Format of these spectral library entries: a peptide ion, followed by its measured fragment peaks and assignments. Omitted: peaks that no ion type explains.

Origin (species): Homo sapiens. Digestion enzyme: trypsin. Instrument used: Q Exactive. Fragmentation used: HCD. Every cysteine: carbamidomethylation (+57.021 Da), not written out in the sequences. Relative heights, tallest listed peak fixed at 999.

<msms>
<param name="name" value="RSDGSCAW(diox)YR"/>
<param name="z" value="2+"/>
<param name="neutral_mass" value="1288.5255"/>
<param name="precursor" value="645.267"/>
<mzs>321.16 338.18 359.17 636.26 636.76 663.25 734.29 931.37 934.35 1115.42 1133.42</mzs>
<intensities>58 999 201 240 304 18 61 90 69 18 40</intensities>
<ann>"y2-NH3" "y2" "b3" "precursor-H2O 2+" "precursor-NH3 2+" "b6" "b7" "y7" "b8-H2O" "b9" "y9"</ann>
</msms>
Confidence in the match: good